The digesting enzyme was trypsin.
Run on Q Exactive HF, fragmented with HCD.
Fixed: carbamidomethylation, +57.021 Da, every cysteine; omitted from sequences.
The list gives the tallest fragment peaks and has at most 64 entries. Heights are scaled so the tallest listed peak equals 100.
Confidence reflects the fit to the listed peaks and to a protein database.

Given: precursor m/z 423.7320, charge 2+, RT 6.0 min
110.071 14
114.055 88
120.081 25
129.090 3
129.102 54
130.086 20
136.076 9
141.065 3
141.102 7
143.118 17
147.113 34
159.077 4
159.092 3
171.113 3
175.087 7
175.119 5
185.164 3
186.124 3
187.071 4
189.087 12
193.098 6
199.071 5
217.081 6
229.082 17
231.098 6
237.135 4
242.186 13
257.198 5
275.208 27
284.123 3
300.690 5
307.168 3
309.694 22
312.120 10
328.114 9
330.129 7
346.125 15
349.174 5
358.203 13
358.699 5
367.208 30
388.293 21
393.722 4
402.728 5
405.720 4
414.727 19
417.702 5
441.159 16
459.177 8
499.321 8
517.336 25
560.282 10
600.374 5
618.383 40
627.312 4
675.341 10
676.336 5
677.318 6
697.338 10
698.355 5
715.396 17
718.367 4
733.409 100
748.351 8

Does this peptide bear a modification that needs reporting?
Yes, modified as follows: acetylation on the N-terminus.

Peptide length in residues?
Number of residues: 7.

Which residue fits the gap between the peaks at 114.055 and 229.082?
The match is aspartate (D): gap 115.027, residue mass 115.027.

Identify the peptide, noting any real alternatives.
(+42.01)-ADTEIKK
Reliability: near certain, 99%

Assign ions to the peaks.
114.055: b(1), 129.102: y(1)-H2O, 130.086: y(1)-NH3, 147.113: y(1), 189.087: int(DT-CO), 199.071: int(DT-H2O), 217.081: int(DT), 229.082: b(2), 231.098: int(TE), 242.186: int(IK), 257.198: y(2)-H2O, 275.208: y(2), 300.690: y(5)-H2O++, 309.694: y(5)++, 312.120: b(3)-H2O, 328.114: int(DTE-H2O), 330.129: b(3), 346.125: int(DTE), 358.203: y(6)-H2O++, 358.699: y(6)-NH3++, 367.208: y(6)++, 388.293: y(3), 414.727: prec-H2O++, 441.159: b(4)-H2O, 499.321: y(4)-H2O, 517.336: y(4), 600.374: y(5)-H2O, 618.383: y(5), 715.396: y(6)-H2O, 733.409: y(6)